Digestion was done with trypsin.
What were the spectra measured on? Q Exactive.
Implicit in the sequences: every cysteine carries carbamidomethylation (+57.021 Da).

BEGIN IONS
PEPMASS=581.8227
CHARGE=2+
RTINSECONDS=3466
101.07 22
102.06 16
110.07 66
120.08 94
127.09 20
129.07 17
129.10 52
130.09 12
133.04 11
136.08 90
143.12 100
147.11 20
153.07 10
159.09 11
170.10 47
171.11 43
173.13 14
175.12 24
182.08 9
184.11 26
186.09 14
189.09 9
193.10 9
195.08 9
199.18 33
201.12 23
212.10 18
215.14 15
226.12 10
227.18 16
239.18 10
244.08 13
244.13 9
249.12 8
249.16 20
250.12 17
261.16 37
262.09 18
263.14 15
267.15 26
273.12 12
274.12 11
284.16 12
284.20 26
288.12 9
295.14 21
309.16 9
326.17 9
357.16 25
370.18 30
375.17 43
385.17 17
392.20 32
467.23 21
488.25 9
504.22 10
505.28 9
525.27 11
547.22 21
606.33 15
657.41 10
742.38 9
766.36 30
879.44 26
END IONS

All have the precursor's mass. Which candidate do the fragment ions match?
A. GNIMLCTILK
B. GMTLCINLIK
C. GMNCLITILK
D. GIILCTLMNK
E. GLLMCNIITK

Option D, GIILCTLMNK. Looking at matched b and y ions, we get 1 for A, 1 for B, 1 for C, 9 for D and 4 for E.

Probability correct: 0.99
Ions assigned: 129.10: y1-H2O+ | 130.09: y1-NH3+ | 133.04: C(cam) immonium | 143.12: a2+ | 147.11: y1+ | 171.11: b2+ | 244.13: y2-NH3+ | 261.16: y2+ | 284.20: b3+ | 375.17: y3-NH3+ | 392.20: y3+ | 488.25: y4-NH3+ | 505.28: y4+ | 606.33: y5+ | 766.36: y6+ | 879.44: y7+